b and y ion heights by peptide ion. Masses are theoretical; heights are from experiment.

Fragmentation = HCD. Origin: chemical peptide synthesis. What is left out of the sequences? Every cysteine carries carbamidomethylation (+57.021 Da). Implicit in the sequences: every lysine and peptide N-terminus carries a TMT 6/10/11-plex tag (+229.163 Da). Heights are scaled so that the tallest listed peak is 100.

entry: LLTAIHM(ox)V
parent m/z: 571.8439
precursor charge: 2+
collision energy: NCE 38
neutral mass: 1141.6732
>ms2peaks
265.122,25 "y2"
343.254,18 "b1"
402.181,17 "y3"
439.787,53 "b6++"
456.338,15 "b2"
513.304,6 "b7++"
557.386,28 "b3"
628.423,100 "b4"
741.507,97 "b5"
878.566,3 "b6"
END

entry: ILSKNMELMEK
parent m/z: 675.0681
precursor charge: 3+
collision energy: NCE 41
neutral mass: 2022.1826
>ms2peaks
343.254,90 "b1"
376.276,100 "y1"
450.818,10 "b4++"
456.338,37 "b2"
505.318,31 "y2"
507.839,25 "b5++"
543.370,14 "b3"
573.359,28 "b6++"
636.359,37 "y3"
637.881,57 "b7++"
694.423,17 "b8++"
749.443,27 "y4"
759.943,9 "b9++"
784.433,8 "y9++"
824.464,5 "b10++"
840.975,13 "y10++"
878.485,18 "y5"
1009.526,9 "y6"
1014.671,4 "b5"
1123.569,16 "y7"
1274.754,6 "b7"
END

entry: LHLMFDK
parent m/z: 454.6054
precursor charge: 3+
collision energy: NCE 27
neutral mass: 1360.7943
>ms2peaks
240.660,25 "b2++"
297.202,99 "b3++"
319.689,8 "y3++"
343.254,7 "b1"
362.723,34 "b4++"
376.276,30 "y1"
385.209,6 "y4++"
436.257,8 "b5++"
441.751,2 "y5++"
480.313,100 "b2"
491.303,55 "y2"
493.770,10 "b6++"
593.397,38 "b3"
638.371,88 "y3"
724.438,8 "b4"
769.412,23 "y4"
882.496,1 "y5"
END

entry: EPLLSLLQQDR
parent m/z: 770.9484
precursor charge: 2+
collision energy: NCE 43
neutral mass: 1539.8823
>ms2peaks
175.119,89 "y1"
290.146,5 "y2"
359.213,100 "b1"
418.204,7 "y3"
456.266,18 "b2"
546.263,7 "y4"
569.350,33 "b3"
659.347,8 "y5"
682.434,22 "b4"
769.466,41 "b5"
772.431,7 "y6"
859.463,16 "y7"
882.550,16 "b6"
972.547,13 "y8"
1085.631,7 "y9"
1182.684,72 "y10"
1366.778,5 "b10"
END

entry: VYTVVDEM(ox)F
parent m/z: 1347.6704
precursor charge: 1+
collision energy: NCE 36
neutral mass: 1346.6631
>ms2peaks
313.122,2 "y2"
329.239,58 "b1"
492.302,58 "b2"
593.350,100 "b3"
692.418,50 "b4"
791.486,20 "b5"
906.513,50 "b6"
1035.556,12 "b7"
END

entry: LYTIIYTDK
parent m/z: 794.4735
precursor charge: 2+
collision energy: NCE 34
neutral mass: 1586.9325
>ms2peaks
343.254,70 "b1"
376.276,100 "y1"
378.210,1 "y4++"
491.303,18 "y2"
506.318,41 "b2"
592.350,29 "y3"
607.365,53 "b3"
720.449,53 "b4"
755.414,55 "y4"
833.533,44 "b5"
868.498,47 "y5"
981.582,20 "y6"
996.597,14 "b6"
1082.630,22 "y7"
1097.644,5 "b7"
1212.671,24 "b8"
1245.693,29 "y8"
END

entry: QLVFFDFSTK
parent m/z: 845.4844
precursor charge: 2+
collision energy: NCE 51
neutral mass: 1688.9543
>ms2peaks
358.229,100 "b1"
376.276,8 "y1"
471.313,36 "b2"
477.323,4 "y2"
564.355,3 "y3"
570.381,11 "b3"
711.424,2 "y4"
717.450,2 "b4"
END

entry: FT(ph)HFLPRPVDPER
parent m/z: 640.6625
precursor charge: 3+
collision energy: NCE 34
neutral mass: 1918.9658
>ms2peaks
175.119,21 "y1"
348.159,1 "b3++"
377.239,5 "b1"
401.214,100 "y3"
421.694,2 "b4++"
483.262,4 "y8++"
539.804,4 "y9++"
558.253,2 "b2"
613.338,4 "y10++"
681.867,7 "y11++"
760.387,20 "b10++"
955.464,2 "b5"
END

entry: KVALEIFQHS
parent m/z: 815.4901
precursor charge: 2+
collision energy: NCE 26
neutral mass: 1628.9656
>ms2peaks
243.109,59 "y2"
371.167,10 "y3"
500.334,14 "b5++"
518.236,15 "y4"
556.876,21 "b6++"
587.428,10 "b1"
630.410,35 "b7++"
631.320,8 "y5"
686.497,4 "b2"
694.439,100 "b8++"
757.534,4 "b3"
760.362,2 "y6"
762.969,81 "b9++"
870.618,7 "b4"
873.446,2 "y7"
999.660,22 "b5"
1043.552,2 "y9"
1112.744,18 "b6"
1259.813,20 "b7"
1387.871,31 "b8"
END

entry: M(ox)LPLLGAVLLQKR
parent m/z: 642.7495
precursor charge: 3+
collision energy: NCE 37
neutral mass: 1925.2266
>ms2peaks
175.119,20 "y1"
377.206,20 "b1"
490.290,20 "b2"
557.369,10 "y8++"
613.911,10 "y9++"
700.427,10 "b4"
718.979,100 "y11++"
773.519,10 "y4"
775.521,30 "y12++"
1113.731,10 "y8"
END

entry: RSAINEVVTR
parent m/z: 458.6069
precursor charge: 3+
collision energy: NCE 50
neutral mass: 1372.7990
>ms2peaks
175.119,100 "y1"
193.639,25 "b1++"
237.155,17 "b2++"
237.655,4 "y4++"
272.674,10 "b3++"
276.167,20 "y2"
329.216,4 "b4++"
375.235,29 "y3"
386.237,26 "b5++"
450.759,20 "b6++"
451.259,9 "y8++"
473.303,4 "b2"
474.303,20 "y4"
544.340,10 "b3"
603.346,7 "y5"
657.424,4 "b4"
717.389,9 "y6"
771.467,6 "b5"
900.510,6 "b6"
901.510,3 "y8"
END

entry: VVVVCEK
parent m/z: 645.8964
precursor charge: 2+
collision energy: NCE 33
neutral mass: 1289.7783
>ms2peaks
329.239,100 "b1"
376.276,58 "y1"
428.307,71 "b2"
505.318,18 "y2"
527.375,62 "b3"
626.444,44 "b4"
665.349,57 "y3"
764.417,58 "y4"
786.474,11 "b5"
863.486,48 "y5"
915.517,12 "b6"
962.554,73 "y6"
END